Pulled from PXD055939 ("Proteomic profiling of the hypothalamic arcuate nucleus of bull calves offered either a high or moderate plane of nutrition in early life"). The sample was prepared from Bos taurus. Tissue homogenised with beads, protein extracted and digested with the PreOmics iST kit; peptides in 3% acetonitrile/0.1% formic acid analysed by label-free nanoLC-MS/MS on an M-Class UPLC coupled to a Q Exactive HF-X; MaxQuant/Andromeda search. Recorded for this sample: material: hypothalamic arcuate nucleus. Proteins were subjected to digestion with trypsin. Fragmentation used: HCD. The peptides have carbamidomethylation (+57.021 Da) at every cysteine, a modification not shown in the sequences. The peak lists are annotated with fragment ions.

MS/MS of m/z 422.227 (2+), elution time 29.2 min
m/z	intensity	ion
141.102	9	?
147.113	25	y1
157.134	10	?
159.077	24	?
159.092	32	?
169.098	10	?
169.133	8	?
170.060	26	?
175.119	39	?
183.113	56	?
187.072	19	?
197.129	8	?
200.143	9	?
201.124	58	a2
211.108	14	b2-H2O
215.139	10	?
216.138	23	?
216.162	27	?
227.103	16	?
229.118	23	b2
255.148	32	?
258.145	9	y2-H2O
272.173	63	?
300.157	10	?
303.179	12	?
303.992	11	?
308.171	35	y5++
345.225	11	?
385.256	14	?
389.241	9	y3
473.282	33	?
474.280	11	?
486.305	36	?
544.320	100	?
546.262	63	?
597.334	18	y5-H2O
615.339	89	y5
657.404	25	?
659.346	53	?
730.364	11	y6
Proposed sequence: LDPELEK
Assignment confidence: 0.80
Competing matches: IDPELEK (prob. 0.15)
Leucine and isoleucine cannot be told apart here.
Neutral mass: 842.439 Da